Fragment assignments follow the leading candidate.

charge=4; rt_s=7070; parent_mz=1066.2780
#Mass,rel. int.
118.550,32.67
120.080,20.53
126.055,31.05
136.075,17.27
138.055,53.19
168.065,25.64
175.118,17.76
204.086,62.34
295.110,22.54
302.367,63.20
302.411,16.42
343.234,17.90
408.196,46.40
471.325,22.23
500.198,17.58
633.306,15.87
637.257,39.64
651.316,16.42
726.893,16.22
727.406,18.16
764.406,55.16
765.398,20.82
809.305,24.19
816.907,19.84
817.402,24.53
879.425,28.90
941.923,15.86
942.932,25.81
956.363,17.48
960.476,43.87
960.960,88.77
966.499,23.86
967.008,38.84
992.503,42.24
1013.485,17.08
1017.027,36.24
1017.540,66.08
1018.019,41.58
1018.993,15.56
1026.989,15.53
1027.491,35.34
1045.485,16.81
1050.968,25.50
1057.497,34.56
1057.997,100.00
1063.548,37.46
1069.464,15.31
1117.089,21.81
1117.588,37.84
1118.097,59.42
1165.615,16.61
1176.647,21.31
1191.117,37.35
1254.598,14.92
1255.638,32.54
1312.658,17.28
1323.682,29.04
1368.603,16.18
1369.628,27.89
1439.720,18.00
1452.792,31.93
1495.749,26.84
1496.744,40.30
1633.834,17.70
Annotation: 343.234 is y3 +PVK; 471.325 is y4 +K; 1452.792 is y13; 726.893 is y13²⁺; 966.499 is y18²⁺; 1017.027 is y19²⁺ +T; 1117.089 is y21²⁺ +SI; 295.110 is b2 +M[Oxidation]F; 408.196 is b3 +I; 764.406 is b6 +LDK; 992.503 is b8 +VE; 633.306 is b11²⁺ +GDT; 941.923 is b16²⁺; 120.080 is immonium F; 136.075 is immonium Y; 727.406 is y13²⁺+i; 765.398 is b6+i; 967.008 is y18²⁺+i; 1017.540 is y19²⁺+i; 1117.588 is y21²⁺+i; 1118.097 is y21²⁺+2i
Match: M[Oxidation]FILDKVEGDTC[Propionamide]SLNEFSITGSTYAPIGEVQKDDKPVK (0.20); else M[Oxidation]FILDKVEGDTC[Carbamidomethyl]SLNEFTITGSTYAPIGEVQKDDKPVK (0.10); else something else (0.70)
Another sequence also explains some of the peaks.

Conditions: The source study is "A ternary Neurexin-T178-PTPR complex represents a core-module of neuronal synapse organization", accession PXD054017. Organisms in this study: Mus musculus and Rattus norvegicus. Sample conditions: material: brain membrane fraction; treatment: none (input membranes); method: Q Exactive HF-X, HCD top25. The digestion used trypsin. Fragmented using HCD.